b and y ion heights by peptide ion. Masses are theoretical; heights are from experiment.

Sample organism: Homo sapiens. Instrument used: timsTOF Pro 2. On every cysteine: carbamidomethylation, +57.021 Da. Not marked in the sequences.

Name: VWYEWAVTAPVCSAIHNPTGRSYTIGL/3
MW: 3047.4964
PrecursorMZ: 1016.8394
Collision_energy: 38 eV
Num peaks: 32
286.155 76 b2
403.255 36 y4
449.218 71 b3
484.264 3 y9^2
578.261 59 b4
658.341 60 y12^2
764.340 58 b5
793.918 39 y15^2
835.377 51 b6
866.473 28 y8
873.933 19 y16^2
923.467 35 y17^2
934.446 70 b7
971.994 60 y18^2
992.972 41 b17^2
1007.512 82 y19^2
1035.493 34 b8
1041.499 39 b18^2
1058.036 81 y20^2
1064.573 16 y10
1106.531 20 b9
1107.570 80 y21^2
1143.089 100 y22^2
1178.616 16 y11
1203.583 48 b10
1236.129 53 y23^2
1300.650 34 y24^2
1302.652 19 b11
1315.675 15 y12
1323.632 31 b23^2
1382.182 37 y25^2
1475.221 28 y26^2

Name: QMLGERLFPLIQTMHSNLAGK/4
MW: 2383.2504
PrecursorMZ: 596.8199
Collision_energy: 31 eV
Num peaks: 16
275.171 56 y3
388.255 48 y4
479.742 56 y9^2
536.784 59 b9^2
543.772 100 y10^2
589.330 60 y6
593.326 68 b10^2
600.314 65 y11^2
649.868 45 b11^2
656.856 57 y12^2
705.382 93 y13^2
726.389 59 y7
857.430 45 y8
958.477 66 y9
1086.536 40 y10
1199.620 39 y11

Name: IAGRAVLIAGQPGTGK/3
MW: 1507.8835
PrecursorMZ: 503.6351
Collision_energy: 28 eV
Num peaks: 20
305.182 16 y3
362.203 19 y4
398.251 13 b4
414.732 19 y9^2
459.256 51 y5
469.288 15 b5
525.825 27 b11^2
568.357 38 b6
587.315 16 y6
644.336 33 y7
662.888 16 y14^2
681.441 100 b7
698.407 42 y15^2
715.373 58 y8
794.525 20 b8
828.457 19 y9
865.562 23 b9
922.583 15 b10
941.541 8 y10
1050.642 7 b11